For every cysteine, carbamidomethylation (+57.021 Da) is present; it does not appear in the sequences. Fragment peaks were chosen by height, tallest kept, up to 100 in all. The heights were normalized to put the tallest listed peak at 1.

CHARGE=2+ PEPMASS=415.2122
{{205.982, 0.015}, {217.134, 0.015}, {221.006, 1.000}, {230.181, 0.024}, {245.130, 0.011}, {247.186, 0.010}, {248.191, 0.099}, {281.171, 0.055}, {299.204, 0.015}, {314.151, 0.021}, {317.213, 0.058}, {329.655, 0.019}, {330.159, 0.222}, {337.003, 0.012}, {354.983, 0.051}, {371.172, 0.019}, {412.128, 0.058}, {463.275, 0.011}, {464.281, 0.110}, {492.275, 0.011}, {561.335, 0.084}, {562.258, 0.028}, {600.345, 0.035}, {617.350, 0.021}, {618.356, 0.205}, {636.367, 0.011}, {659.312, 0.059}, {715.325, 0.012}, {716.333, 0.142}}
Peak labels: 248.191 [y2 +PK[Label:2H(4)]] | 562.258 [y4 +FS[Phospho]] | 659.312 [y5 +P] | 330.159 [y5(2+)] | 716.333 [y6 +G] | 230.181 [y2-18] | 317.213 [y3-98] | 464.281 [y4-98] | 561.335 [y5-98] | 281.171 [y5-98(2+)] | 618.356 [y6-98] | 217.134 [internal PF-28] | 245.130 [internal PF] | 412.128 [internal PFS[Phospho]]
Ranking:
* LGPFS[Phospho]PK[Label:2H(4)] - almost certain, 99%
Modified residues: phosphorylation on S5 and a SILAC label on K7
Formula: C36H53[2H]4N8O12P
Error: +1.7 ppm
Share of listed intensity explained: 48%
Cleavages seen: 4 of 6
Protein: Zinc finger protein 296 (ZNF296, Q8WUU4)
Neutral mass: 828.410 Da
Order not fixed by the main ion series: F4-S5, P6-K7

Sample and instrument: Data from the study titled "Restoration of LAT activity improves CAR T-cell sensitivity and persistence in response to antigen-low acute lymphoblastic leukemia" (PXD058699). Derived from Homo sapiens. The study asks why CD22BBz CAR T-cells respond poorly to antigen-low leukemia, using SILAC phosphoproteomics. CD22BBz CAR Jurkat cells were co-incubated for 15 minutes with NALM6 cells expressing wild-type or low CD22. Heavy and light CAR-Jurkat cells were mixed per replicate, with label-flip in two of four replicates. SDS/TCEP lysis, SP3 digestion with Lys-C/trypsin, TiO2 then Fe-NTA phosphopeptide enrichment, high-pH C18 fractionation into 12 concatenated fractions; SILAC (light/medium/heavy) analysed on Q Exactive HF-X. Sample conditions: strain: Jurkat (CD22BBz CAR clone) co-incubated with NALM6; material: cells; time: 15 min co-incubation; extract: phosphopeptides (TiO2 and Fe-NTA enrichment); fraction: high pH fraction 6. Proteins were subjected to digestion with trypsin. Precursors were fragmented using HCD; instrument: Q Exactive HF-X.